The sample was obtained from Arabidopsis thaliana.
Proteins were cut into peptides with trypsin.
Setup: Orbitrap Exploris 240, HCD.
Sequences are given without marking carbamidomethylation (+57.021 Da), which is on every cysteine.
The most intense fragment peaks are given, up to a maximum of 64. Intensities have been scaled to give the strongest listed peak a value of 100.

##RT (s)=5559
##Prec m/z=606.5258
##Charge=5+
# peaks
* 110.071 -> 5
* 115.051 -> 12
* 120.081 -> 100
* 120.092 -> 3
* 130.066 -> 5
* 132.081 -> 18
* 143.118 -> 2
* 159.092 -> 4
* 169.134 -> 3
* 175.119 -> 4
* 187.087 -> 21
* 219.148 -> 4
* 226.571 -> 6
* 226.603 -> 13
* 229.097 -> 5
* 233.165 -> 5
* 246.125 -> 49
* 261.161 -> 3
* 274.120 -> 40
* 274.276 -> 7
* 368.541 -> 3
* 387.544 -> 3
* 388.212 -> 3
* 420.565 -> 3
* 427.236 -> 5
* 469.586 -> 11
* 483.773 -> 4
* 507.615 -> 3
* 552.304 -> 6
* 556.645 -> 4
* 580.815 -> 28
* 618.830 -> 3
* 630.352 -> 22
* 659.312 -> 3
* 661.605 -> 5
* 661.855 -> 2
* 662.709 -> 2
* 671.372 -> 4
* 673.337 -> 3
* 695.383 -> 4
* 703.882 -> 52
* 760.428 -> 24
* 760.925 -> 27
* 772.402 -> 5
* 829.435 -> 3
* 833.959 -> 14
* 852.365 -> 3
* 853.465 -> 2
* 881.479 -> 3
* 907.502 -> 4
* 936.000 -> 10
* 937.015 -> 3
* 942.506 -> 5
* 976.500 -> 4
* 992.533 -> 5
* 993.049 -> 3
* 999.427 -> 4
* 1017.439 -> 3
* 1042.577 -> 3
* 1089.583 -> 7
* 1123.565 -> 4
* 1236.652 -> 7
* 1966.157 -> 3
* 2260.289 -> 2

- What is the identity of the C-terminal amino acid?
  R, arginine.

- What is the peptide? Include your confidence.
  SWLSTSHFVLGFFLFVGHLWHAGRAR, probability 99%

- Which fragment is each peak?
  immonium H = 110.071, immonium F = 120.081, immonium W = 159.092, y1 = 175.119, int(FL-CO) = 233.165, a2 = 246.125, int(FL) = 261.161, b2 = 274.120, y9 3+ = 368.541, y10 3+ = 387.544, y11 3+ = 420.565, y7 2+ = 427.236, y12 3+ = 469.586, y8 2+ = 483.773, y9 2+ = 552.304, y10 2+ = 580.815, y11 2+ = 630.352, y12 2+ = 703.882, y13 2+ = 760.428, y13 2+ 13C = 760.925, y14 2+ = 833.959, y7 = 853.465, y23 3+ = 881.479, y15 2+ = 907.502, y16 2+ = 936.000, y17 2+ = 992.533

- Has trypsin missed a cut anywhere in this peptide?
  The chain stayed uncut after R24, which makes 1.

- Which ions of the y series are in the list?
  y1, y7, y8, y9, y10, y11, y12, y13, y14, y15, y16, y17 and y23.